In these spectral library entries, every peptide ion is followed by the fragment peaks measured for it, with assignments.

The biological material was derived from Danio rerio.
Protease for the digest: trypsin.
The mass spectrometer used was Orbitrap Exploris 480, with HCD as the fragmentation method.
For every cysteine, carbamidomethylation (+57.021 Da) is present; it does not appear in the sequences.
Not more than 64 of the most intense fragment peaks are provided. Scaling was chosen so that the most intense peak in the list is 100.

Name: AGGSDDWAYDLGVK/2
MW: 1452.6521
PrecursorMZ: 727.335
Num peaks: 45
110.07 3
120.08 5
129.07 5 b2
129.10 3 y1-H2O
136.08 4 Imm-Y
149.05 4
159.09 3 Imm-W
167.06 3
171.11 3
186.09 6 b3
201.12 5
221.08 4
228.13 2
229.15 4 y2-NH3
279.14 4
281.05 4
286.05 3
299.06 7
301.06 4
303.20 9 y3
313.07 5
350.13 4 internal AYD
359.03 7
359.17 4
382.21 4
386.11 7
390.10 15
391.10 100
400.22 8
415.04 3
416.29 10 y4
453.28 3
471.29 4
481.28 5
531.32 6 y5
671.25 3 b7-H2O
694.38 15 y6
709.20 3
765.42 20 y7
871.34 3
951.50 11 y8
1066.52 7 y9
1067.54 4
1181.55 7 y10
1277.74 3
Match probability: 99%

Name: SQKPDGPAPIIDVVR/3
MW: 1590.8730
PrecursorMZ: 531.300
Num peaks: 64
110.07 11
120.08 34
129.10 33
130.05 16
130.09 7
132.10 16
136.08 27
143.12 7
147.08 16
147.11 13
157.13 11
166.09 7
171.11 10
173.13 10
175.12 19 y1
182.08 12
183.15 38 internal PI-CO
185.17 8
199.18 8
200.10 13
200.14 18
201.12 39 internal ID-CO
211.14 18 internal PI
213.16 10
215.14 11
216.10 20 b2
228.14 10
229.12 20 internal ID
240.13 8
243.14 13
244.09 8
250.13 7
254.15 10
255.10 9
263.14 24
277.12 7
286.14 8
298.14 11 b6-H2O 2+
300.16 8
329.18 7
355.68 9 b7 2+
373.26 22 y3
377.20 9
391.20 7 b8 2+
398.20 7
406.26 29 y7 2+
438.20 17 internal PDGPA
486.68 7
488.28 42 y4
495.19 10
521.71 10
566.29 32
601.37 98 y5
613.29 29 b6
633.31 13
714.46 37 y6
729.25 13
746.40 22
763.38 12 b8-H2O
781.38 34 b8
800.29 26
811.50 100 y7
859.48 9
882.55 9 y8
Match probability: 99%